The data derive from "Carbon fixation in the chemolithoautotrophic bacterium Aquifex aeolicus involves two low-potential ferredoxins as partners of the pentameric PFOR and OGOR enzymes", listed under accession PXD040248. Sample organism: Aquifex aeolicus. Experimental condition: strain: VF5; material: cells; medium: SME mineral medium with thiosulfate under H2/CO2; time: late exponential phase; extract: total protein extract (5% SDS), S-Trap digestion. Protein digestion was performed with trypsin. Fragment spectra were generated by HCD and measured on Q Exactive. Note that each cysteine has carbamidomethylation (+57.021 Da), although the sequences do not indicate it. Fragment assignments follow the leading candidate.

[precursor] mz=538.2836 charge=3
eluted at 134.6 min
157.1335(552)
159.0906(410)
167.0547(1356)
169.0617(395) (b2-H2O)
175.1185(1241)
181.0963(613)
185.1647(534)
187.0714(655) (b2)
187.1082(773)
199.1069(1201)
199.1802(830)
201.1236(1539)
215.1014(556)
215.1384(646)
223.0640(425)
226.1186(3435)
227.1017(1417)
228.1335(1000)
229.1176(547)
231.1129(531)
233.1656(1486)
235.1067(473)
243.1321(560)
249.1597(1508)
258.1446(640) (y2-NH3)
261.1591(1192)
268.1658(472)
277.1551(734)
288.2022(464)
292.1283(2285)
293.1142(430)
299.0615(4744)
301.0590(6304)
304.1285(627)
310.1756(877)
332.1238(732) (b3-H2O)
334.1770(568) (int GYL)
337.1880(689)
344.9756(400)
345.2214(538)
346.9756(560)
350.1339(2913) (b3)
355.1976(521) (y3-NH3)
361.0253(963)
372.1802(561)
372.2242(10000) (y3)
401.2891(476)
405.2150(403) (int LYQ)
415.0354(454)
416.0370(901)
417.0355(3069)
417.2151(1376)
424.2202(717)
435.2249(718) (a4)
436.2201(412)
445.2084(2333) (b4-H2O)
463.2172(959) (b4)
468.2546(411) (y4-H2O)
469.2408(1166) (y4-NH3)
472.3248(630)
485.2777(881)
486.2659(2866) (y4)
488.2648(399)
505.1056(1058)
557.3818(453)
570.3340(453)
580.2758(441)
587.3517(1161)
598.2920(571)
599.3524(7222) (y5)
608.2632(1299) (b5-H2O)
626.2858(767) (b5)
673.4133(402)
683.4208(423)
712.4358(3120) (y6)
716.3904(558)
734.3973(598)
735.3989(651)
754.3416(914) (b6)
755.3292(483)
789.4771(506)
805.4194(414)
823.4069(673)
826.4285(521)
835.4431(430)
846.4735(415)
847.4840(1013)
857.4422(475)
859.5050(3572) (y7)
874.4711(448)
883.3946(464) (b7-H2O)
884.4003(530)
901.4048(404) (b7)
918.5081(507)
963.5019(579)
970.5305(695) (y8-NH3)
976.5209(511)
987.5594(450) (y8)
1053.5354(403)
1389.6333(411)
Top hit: EGYLYQFILNPQK
Confidence: 0.99
Formula: C77H113N17O21 | Error: -0.4 ppm | Intensity explained: 39% | Cleavages seen: 9 of 12 | From protein: Cytochrome c (cyc, O66458) | Protein's organism: Aquifex aeolicus | Residues whose order the peaks leave open: E1-G2, P11-K13